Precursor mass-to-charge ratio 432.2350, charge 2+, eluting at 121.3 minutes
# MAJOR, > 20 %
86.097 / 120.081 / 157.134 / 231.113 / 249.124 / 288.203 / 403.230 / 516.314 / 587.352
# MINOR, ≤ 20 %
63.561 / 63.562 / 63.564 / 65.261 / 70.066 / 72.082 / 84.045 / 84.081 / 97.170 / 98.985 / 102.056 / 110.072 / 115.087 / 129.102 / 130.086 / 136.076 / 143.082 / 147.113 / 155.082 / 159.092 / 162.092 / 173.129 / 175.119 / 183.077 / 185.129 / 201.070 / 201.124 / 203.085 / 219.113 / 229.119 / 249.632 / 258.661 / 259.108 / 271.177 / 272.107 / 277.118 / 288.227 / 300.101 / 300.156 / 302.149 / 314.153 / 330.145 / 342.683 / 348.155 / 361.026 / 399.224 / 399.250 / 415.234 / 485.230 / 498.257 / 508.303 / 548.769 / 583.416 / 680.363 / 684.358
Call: EFAIDIR (fairly confident, 95%)
Formula: C39H62N10O12
Monoisotopic mass: 862.4549 Da
Precursor error: +0.7 ppm
Matched intensity: 69%
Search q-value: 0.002
Protein's organism: Drosophila melanogaster
Measured neutral mass: 862.455 Da
Residues the ladder does not order: E1-F2
Peak labels:
84.045  imm E-H2O
86.097  imm L/I
102.056  a1
120.081  imm F
157.134  internal AI-CO
175.119  y1
185.129  internal AI
201.124  internal ID-CO
219.113  internal FA
229.119  internal ID
249.124  a2
258.661  y4^2+
259.108  b2-H2O
271.177  y2-NH3
277.118  b2
288.203  y2
300.156  internal AID
330.145  b3-H2O
348.155  b3
403.230  y3
516.314  y4
587.352  y5

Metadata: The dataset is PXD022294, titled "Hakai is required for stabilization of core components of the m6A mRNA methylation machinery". The sample is from Drosophila melanogaster. The sample: strain: S2R+; material: cells; genotype: control knockdown (lacZ dsRNA). Proteins were digested with trypsin. Recorded with HCD fragmentation (instrument: Q Exactive Plus).